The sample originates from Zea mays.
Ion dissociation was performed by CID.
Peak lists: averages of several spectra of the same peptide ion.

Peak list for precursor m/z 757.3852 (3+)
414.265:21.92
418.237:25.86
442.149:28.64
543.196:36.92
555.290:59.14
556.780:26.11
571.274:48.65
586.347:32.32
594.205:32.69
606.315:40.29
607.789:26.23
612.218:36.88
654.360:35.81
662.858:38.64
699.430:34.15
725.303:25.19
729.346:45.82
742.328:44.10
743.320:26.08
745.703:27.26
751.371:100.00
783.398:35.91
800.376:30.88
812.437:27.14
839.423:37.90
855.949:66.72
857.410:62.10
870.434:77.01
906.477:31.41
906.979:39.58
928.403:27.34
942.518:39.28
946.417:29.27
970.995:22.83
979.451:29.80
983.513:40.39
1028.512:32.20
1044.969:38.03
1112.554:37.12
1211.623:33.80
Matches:
* QSNETSIWIVELSEVHAATR (confidence 99%)
Modifications: none | Monoisotopic mass: 2269.1339 Da | Residues the ladder does not order: Q1-N3, I7-W8, A17-R20
Fragment matches: y4 = 418.237, y5 +H = 555.290, y6 +V = 654.360, y7 +E = 783.398, y8 +S = 870.434, y9 +L = 983.513, y10 +E = 1112.554, y10^2 = 556.780, y11 +V = 1211.623, y11^2 = 606.315, y12^2 +I = 662.858, y14^2 +IW = 812.437, y15^2 +S = 855.949, y16^2 +T = 906.477, y17^2 +E = 970.995, b8 = 946.417, b4-NH3 = 442.149, b5-NH3 = 543.196, b7-H2O = 742.328, b7-NH3 = 743.320, b8-H2O = 928.403, parent-H2O^3 = 751.371, y16^2 M+1 = 906.979